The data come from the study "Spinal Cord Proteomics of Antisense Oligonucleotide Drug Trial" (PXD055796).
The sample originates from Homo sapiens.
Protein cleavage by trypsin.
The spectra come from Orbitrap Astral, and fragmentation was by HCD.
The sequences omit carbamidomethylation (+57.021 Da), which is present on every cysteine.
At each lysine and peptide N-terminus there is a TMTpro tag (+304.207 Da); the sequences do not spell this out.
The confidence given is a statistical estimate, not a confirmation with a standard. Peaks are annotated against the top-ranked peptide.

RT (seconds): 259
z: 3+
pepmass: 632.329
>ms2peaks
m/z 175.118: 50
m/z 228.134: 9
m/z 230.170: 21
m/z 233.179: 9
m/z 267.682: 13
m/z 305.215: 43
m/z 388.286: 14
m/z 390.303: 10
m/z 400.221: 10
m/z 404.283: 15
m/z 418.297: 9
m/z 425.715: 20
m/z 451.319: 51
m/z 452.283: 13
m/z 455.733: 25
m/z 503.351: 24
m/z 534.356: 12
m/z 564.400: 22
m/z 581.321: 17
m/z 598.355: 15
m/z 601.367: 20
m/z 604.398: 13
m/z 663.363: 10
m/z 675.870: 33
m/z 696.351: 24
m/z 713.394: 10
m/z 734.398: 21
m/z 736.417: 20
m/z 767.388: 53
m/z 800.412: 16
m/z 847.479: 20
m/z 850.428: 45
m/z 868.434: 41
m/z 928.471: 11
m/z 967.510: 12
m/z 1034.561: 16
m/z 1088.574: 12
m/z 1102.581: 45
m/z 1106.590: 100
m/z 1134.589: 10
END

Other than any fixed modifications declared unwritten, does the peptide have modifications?
Yes, specifically oxidation on M10.

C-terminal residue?
K, that is, lysine.

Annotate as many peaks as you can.
b4 (767.388); y1 (451.319); b5-H2O (850.428); cleaved tag (305.215); b5 (868.434); y5-H2O++ (455.733); b3 (696.351); y4-CH4SO (736.417); b2 (581.321); y4 (800.412); y2 (598.355); b1 (452.283); b6 (967.510); y2-CH4SO (534.356); y5 (928.471); internal ATVQ (400.221)

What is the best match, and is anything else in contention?
FEDATVQSDM[Oxidation]K (secure)

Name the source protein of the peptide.
Heat shock-related 70 kDa protein 2 (HSPA2, P54652), residues 79 to 89.

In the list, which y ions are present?
y1, y2, y4 and y5.